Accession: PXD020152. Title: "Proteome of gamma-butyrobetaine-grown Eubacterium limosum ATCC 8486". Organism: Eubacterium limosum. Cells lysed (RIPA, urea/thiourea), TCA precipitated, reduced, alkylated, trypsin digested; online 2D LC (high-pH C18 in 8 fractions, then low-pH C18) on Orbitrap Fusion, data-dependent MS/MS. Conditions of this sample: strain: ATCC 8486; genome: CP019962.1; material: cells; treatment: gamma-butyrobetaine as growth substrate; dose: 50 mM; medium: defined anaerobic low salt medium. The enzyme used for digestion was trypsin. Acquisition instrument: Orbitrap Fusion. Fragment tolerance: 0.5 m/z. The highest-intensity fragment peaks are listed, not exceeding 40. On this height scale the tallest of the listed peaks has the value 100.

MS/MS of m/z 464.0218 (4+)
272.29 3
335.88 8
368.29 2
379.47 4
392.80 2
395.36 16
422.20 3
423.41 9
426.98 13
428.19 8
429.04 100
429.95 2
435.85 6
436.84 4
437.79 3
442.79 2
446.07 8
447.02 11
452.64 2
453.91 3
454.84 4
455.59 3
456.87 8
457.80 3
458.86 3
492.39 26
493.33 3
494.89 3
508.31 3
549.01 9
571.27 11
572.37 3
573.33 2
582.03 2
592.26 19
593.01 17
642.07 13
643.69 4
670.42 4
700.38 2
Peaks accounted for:
y7++	456.87
y8++ +A	492.39
y9++ +L	549.01
y10+++ +S	395.36
y11++ +V	642.07
b5	571.27
b6 +V	670.42
b6++	335.88
b8++ +SL	435.85
b8-H2O++	426.98
y10++ or b11++	592.26
b5 iso1	572.37
Rank 1: KIDTIVSLAQLPENRR
How sure: 0.99
Alternatives: nothing close
Elemental formula: C80H141N25O25
Monoisotopic mass: 1852.0530 Da
Neutral mass: 1852.058 Da
Order not fixed by the main ion series: K1-I5, Q10-R16